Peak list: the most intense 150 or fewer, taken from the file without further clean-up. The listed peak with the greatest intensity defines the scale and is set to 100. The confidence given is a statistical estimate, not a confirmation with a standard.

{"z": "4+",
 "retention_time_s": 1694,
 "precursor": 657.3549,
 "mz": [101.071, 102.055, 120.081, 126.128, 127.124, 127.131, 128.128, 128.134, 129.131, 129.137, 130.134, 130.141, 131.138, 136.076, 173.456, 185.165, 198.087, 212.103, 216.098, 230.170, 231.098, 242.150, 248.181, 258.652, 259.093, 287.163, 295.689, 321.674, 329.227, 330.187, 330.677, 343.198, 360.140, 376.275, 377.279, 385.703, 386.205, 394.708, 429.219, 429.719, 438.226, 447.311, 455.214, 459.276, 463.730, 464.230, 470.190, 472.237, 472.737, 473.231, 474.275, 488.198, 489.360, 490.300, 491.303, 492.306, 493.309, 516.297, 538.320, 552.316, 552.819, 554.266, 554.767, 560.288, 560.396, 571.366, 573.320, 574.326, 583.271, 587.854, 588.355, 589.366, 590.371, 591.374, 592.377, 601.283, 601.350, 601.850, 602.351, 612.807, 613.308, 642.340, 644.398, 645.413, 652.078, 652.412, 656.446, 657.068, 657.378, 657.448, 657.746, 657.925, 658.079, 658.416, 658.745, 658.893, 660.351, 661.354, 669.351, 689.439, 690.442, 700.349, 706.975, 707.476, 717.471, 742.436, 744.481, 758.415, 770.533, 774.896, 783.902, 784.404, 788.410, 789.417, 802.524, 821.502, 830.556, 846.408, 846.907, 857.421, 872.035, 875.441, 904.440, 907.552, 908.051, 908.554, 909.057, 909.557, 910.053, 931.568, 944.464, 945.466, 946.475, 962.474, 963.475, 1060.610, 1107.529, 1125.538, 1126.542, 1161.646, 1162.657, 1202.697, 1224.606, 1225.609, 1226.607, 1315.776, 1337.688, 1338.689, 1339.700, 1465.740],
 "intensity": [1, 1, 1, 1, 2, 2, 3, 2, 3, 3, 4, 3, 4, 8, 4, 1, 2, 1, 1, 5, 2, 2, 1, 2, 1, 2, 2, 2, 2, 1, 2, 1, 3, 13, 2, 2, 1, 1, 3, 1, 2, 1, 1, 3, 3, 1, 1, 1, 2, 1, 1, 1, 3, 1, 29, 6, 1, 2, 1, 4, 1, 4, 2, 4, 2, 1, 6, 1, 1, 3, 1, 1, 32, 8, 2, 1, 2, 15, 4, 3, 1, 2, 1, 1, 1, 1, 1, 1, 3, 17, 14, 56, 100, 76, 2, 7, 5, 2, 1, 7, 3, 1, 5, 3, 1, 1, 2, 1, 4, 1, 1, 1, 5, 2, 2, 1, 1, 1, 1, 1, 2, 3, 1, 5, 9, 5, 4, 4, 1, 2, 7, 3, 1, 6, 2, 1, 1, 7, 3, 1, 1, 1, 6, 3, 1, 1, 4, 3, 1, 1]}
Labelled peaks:
y1 +K(+229.16)	376.275
y2 +N(+0.98)	491.303
y3 +V	590.371
y3^2+	295.689
y4 +V	689.439
y5 +L	802.524
y6 +E	931.568
y7 +E	1060.610
y8 +T	1161.646
b2 +(+229.16)-TQ	459.276
b3 +G	516.297
b4 +G	573.320
b5 +S	660.351
b6 +Q	788.410
b7 +S	875.441
b8 +S	962.474
b9 +Y	1125.538
b10 +V	1224.606
b11 +L	1337.688
b12 +Q	1465.740
y2-NH3	474.275
y11-H2O^2+	742.436
b5-H2O	642.340
b8-H2O	944.464
b9-H2O	1107.529
internal SQ-H2O	198.087
internal SQ	216.098
internal TE	231.098
internal LQ	242.150
internal EE	259.093
internal LQT	343.198
internal TEE	360.140
internal LQTE	472.237
internal QTEE	488.198
imm(Q)	101.071
imm(E)	102.055
imm(Y)	136.076
tag ion	230.170
reporter ion	126.128
reporter ion	127.124
reporter ion	127.131
reporter ion	128.128
reporter ion	128.134
reporter ion	129.131
reporter ion	129.137
reporter ion	130.134
reporter ion	130.141
reporter ion	131.138
y1 isotope	377.279
y2 isotope	492.306
y2 2nd isotope	493.309
b4 isotope	574.326
y3 isotope	591.374
y3 2nd isotope	592.377
b5 isotope	661.354
y4 isotope	690.442
b6 isotope	789.417
b8-H2O isotope	945.466
b8-H2O 2nd isotope	946.475
b8 isotope	963.475
b9 isotope	1126.542
y8 isotope	1162.657
b10 isotope	1225.609
b10 2nd isotope	1226.607
b11 isotope	1338.689
b11 2nd isotope	1339.700
Sequences that fit: {"(+229.16)-TQGGSQSSYVLQTEELVVN(+0.98)K(+229.16)": "confident, 99%"}
Mods: a TMT 6/10/11-plex tag on the N-terminus, deamidation on N19 and a TMT 6/10/11-plex tag on K20; Elemental formula: C108[13C]8H190N26[15N]2O40; Monoisotopic mass: 2625.3903 Da; Share of listed intensity explained: 36%; Precursor neutral mass: 2625.390 Da; Residues whose order the peaks leave open: T1-Q2

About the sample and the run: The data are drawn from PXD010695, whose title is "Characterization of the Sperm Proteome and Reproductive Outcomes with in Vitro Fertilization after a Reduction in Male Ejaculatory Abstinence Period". The sample was sourced from Homo sapiens. Experimental condition: material: sperm from semen; clinical group: normal. The digesting enzyme was trypsin. Setup: Orbitrap Fusion, HCD.